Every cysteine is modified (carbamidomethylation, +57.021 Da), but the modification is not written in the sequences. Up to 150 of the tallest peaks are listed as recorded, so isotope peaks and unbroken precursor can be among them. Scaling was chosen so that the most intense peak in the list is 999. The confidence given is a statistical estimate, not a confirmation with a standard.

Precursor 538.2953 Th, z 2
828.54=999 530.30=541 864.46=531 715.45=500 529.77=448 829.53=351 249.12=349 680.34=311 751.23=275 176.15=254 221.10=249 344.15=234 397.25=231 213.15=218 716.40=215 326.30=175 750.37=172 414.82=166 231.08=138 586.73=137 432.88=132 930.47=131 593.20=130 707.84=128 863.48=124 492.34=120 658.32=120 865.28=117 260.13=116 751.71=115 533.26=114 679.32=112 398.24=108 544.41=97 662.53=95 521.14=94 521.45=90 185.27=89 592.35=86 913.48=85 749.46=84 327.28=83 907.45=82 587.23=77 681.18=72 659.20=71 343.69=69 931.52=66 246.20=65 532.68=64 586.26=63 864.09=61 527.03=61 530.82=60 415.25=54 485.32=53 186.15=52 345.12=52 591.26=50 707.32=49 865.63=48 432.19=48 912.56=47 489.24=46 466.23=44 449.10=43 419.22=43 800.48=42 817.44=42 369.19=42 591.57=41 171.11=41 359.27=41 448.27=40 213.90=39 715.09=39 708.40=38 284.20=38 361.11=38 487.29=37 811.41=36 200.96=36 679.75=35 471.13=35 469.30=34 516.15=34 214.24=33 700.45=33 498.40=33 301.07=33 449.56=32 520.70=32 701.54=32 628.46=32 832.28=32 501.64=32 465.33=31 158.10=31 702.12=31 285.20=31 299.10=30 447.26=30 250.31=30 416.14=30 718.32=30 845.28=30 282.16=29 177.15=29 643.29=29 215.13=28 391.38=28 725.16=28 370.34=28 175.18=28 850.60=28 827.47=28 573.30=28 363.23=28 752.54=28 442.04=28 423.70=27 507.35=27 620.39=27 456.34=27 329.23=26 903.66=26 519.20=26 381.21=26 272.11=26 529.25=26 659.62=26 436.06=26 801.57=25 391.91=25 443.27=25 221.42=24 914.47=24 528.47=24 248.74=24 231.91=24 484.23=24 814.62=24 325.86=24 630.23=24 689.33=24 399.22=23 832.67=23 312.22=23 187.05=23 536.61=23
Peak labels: 175.18 y1, 448.27 y3, 592.35 y5, 679.32 y6, 750.37 y7, 863.48 y8, 213.15 b2, 326.30 b3, 397.25 b4, 628.46 b7, 715.45 b8, 344.15 y2-NH3, 185.27 a2, 529.77 precursor-H2O^2, 716.40 b8 13C
Peptide call: VLLASGSSWR
Confidence in the match: 99%
Mods: none
Elemental formula: C48H78N14O14
Theoretical neutral mass: 1074.5822 Da
Mass error: -5.7 ppm
Bond coverage: 7 of 9
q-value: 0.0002
Source protein: Galactose oxidase-like Early set domain-containing protein (AB1Y20_017214, A0AB34IB56)
Protein positions: 103-112

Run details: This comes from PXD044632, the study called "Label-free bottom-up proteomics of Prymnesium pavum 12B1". The sample was prepared from Prymnesium parvum. Enzyme: trypsin. Spectra were recorded on Orbitrap Fusion using CID fragmentation. Fragment m/z values are accurate only to about 0.5.